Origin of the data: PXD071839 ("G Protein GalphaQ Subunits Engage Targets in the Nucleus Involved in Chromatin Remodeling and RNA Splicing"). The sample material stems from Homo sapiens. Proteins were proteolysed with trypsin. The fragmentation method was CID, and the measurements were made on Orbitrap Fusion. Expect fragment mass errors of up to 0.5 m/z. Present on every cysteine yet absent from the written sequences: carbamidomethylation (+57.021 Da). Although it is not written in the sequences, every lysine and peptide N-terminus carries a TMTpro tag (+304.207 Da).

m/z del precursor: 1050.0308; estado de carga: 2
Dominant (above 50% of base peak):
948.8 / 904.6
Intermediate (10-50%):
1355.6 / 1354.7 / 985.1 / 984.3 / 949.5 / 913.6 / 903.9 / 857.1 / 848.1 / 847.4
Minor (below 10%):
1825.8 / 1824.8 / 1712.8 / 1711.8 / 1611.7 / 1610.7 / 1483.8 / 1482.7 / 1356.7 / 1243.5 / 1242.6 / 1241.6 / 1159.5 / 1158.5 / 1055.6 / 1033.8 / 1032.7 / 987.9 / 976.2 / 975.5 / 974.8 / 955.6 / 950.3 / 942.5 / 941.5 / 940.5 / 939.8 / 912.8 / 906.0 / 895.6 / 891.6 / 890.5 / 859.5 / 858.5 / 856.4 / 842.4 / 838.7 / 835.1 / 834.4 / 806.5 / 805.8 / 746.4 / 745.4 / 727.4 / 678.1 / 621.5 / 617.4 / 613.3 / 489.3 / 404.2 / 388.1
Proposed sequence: VCN(+0.98)YVNWIQQTIAAN
Probability: 80%
Competing matches: VCNYVN(+0.98)WIQQTIAAN (confidence 5%)
The fragments leave the site open.
Protein: Trypsin (P00761)
Organism: Sus scrofa
Precursor neutral mass: 2098.047 Da
What each peak is (first sequence): 1354.7 is b8, 913.6 is a5, 1355.6 is b8 iso1, 941.5 is b5, 1241.6 is b7, 1242.6 is b7 iso1, 1483.8 is b9 iso1, 1482.7 is b9, 745.4 is y7, 942.5 is b5 iso1, 1611.7 is b10 iso1, 1610.7 is b10, 1158.5 is y10, 858.5 is y8, 746.4 is y7 iso1, 1712.8 is b11 iso1, 1711.8 is b11, 489.3 is y5, 842.4 is b4, 859.5 is y8 iso1